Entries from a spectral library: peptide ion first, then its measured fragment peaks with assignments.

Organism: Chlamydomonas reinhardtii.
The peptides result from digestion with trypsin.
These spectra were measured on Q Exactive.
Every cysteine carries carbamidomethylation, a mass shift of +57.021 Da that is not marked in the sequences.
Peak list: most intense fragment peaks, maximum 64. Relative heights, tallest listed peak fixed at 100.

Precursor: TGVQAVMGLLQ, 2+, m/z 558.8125
(261.167,41%); (384.193,27%); (403.194,24%); (418.216,24%); (427.263,17%); (428.253,27%); (430.265,28%) = y4; (440.213,12%) = b5-17; (440.233,41%); (442.223,42%)
(444.271,39%); (445.227,38%); (495.259,6%); (525.305,7%); (556.308,25%) = b6; (573.327,26%); (600.315,8%); (615.323,31%); (622.319,29%); (625.358,23%)
(627.292,20%); (633.345,21%); (643.438,17%); (643.705,8%); (644.428,15%); (645.083,10%); (658.475,14%); (660.375,3%) = y6; (662.378,26%); (677.331,19%)
(680.333,23%); (687.338,15%) = b7; (688.353,7%); (726.353,27%) = b8-18; (744.368,41%) = b8; (746.361,21%); (754.160,4%); (760.383,25%); (770.643,3%); (775.452,25%)
(784.418,21%); (791.456,19%); (800.438,19%); (812.421,27%); (821.499,38%); (840.449,20%); (857.455,100%) = b9; (859.464,48%) = y8; (863.454,4%); (871.464,32%)
(880.436,15%); (885.533,23%); (942.539,57%) = a10; (954.503,18%); (970.543,14%) = b10; (1038.690,22%)
How sure: 0.99

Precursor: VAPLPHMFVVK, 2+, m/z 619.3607
(211.149,8%); (236.631,2%); (239.175,4%); (343.183,3%); (348.692,6%); (411.724,5%); (418.261,3%); (433.254,4%); (445.260,2%); (455.410,2%)
(483.291,5%); (485.234,3%); (485.306,2%); (485.775,5%) = y8(2+); (485.865,2%); (492.318,3%) = y4; (516.240,4%); (534.347,4%); (541.252,2%); (563.306,4%)
(563.833,2%); (569.832,4%) = y10(2+); (570.328,15%); (573.489,2%); (584.304,4%); (603.330,3%); (612.294,5%) = internal PHMFV; (616.377,4%); (623.352,2%) = y5; (624.344,8%)
(684.366,3%); (693.359,3%); (706.383,3%); (711.370,6%); (715.245,1%); (723.364,6%) = internal PLPHMF; (754.333,1%); (782.410,3%); (822.437,2%); (829.466,3%)
(857.445,6%); (857.472,71%) = y7; (857.623,3%); (858.457,13%); (858.744,1%); (861.767,2%); (893.466,2%) = b8; (909.618,1%); (970.546,4%) = y8; (971.563,4%)
(993.481,2%); (1067.609,100%) = y9; (1110.618,5%)
How sure: 0.99

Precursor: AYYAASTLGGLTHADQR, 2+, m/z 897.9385
(272.117,14%); (299.145,13%); (303.182,6%) = y2; (306.148,20%); (328.081,1%); (358.938,5%); (371.182,13%); (398.166,12%) = b3; (449.248,13%); (451.208,9%)
(489.246,12%) = y4; (510.918,17%); (536.948,7%); (548.202,12%); (556.231,7%); (564.962,5%); (575.904,1%); (599.105,5%); (606.020,6%); (610.810,13%)
(611.289,10%); (612.052,8%); (626.295,20%) = y5; (628.321,13%) = y12(2+); (639.285,8%); (668.302,16%); (685.944,7%); (690.358,14%) = y14-18(2+); (735.800,23%); (763.868,10%)
(779.085,5%); (781.890,7%); (782.850,5%); (825.017,16%); (828.198,3%); (867.436,14%); (880.422,5%) = b9-18; (954.471,38%) = y9; (955.446,7%) = b10; (956.483,18%)
(1007.500,8%); (1067.542,5%); (1067.576,20%) = y10; (1151.607,9%); (1168.614,10%) = y11; (1169.632,18%); (1219.623,5%); (1255.646,20%) = y12; (1278.637,11%); (1321.298,1%)
(1326.675,8%) = y13; (1793.870,100%)
How sure: 0.99

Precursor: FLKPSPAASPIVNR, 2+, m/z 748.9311
(408.714,5%); (457.239,6%); (469.294,3%); (486.306,6%) = b4; (509.244,7%); (546.317,6%) = b11-18(2+); (546.803,4%) = b11-17(2+); (573.335,6%) = b5; (578.290,4%); (618.859,31%) = y12(2+)
(685.400,11%) = y6; (704.322,5%); (734.447,3%); (751.025,1%); (751.690,2%); (756.435,4%) = y7; (767.465,5%); (812.461,5%) = b8; (827.478,3%) = y8; (900.504,3%)
(924.511,8%); (924.537,28%) = y9; (1011.555,12%) = y10; (1048.452,4%); (1074.557,4%); (1093.981,8%); (1108.606,80%) = y11; (1140.610,3%); (1496.861,100%) = p
How sure: 0.99

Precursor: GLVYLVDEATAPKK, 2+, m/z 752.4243
(249.159,28%); (249.166,44%); (270.186,47%) = b3; (286.003,14%); (286.227,15%); (297.196,28%); (318.253,15%); (355.125,18%); (355.271,15%); (372.268,44%)
(373.265,37%); (376.226,30%) = internal LVY; (392.187,17%); (405.254,20%); (433.247,17%) = b4; (443.276,16%); (443.297,26%) = y4; (445.429,11%); (447.261,12%); (512.281,24%)
(516.275,14%); (537.768,28%); (544.332,28%); (546.325,52%) = b5; (546.972,7%); (585.347,26%); (615.385,13%) = y6; (616.370,18%); (617.847,22%) = y11(2+); (632.221,14%)
(667.870,30%); (697.355,5%); (700.355,30%); (721.348,6%); (744.424,30%) = y7; (746.151,13%); (761.431,40%); (837.490,7%); (846.400,17%); (859.458,72%) = y8
(872.464,20%); (905.441,23%); (905.465,17%); (921.552,3%); (945.480,21%); (958.520,100%) = y9; (960.529,37%); (1071.602,33%) = y10; (1234.665,26%) = y11; (1502.813,63%)
How sure: 0.99